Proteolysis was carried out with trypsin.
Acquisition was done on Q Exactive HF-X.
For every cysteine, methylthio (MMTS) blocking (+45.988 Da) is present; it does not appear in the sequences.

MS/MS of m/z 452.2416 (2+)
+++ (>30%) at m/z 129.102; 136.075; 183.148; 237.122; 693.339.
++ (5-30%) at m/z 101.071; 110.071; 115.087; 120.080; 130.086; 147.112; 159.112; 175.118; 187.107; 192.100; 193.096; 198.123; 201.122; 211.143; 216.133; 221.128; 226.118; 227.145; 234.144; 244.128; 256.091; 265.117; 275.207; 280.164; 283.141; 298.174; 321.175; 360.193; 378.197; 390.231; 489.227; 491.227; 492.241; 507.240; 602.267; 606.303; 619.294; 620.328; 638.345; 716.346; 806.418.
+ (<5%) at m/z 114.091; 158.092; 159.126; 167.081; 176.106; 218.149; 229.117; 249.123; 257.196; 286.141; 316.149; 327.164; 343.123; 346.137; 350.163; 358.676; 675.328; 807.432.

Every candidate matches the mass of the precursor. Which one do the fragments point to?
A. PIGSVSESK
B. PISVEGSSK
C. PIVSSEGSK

Pick B, PISVEGSSK. Matched b and y ions by option: 5 for A, 10 for B and 6 for C.

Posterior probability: 99%
Explained peaks: y1-18 = 129.102, y1-17 = 130.086, y1 = 147.112, a2 = 183.148, b2 = 211.143, y2-18 = 216.133, y2 = 234.144, b3-18 = 280.164, b3 = 298.174, internal SVE = 316.149, y3 = 321.175, y4 = 378.197, y5-18 = 489.227, y5 = 507.240, y6 = 606.303, y7-18 = 675.328, y7 = 693.339, y8 = 806.418